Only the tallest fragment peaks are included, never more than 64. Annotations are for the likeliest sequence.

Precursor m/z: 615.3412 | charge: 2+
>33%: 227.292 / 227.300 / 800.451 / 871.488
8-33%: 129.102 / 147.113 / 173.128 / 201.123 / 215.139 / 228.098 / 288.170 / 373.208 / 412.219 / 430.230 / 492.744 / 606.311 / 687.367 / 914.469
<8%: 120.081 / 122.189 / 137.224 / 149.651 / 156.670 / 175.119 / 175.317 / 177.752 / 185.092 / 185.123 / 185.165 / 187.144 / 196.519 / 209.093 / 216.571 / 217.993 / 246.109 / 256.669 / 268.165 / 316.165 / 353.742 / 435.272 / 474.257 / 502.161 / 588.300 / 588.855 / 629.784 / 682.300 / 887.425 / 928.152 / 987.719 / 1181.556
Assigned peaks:
mz,ion
129.102,y1-H2O
147.113,y1
228.098,b3-H2O
246.109,b3
373.208,y3
412.219,b5-H2O
430.230,b5
474.257,y4
588.300,y5
687.367,y6
800.451,y7
871.488,y8
Peptide: GSTLAIVNTPEK
Assignment confidence: very strong, 99%
Modifications: none
Molecular formula: C53H92N14O19
Precursor error: +1.2 ppm
Explained intensity: 35%
Cleavages seen: 8 of 11
From protein: C-type lectin domain family 5 member A (CLEC5A, Q9NY25)
Protein's organism: Homo sapiens

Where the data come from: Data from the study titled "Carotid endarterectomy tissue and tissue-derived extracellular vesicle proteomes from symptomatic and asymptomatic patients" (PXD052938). The sample was taken from Homo sapiens. The proteins were cleaved with trypsin. Setup: Orbitrap Exploris 480, HCD.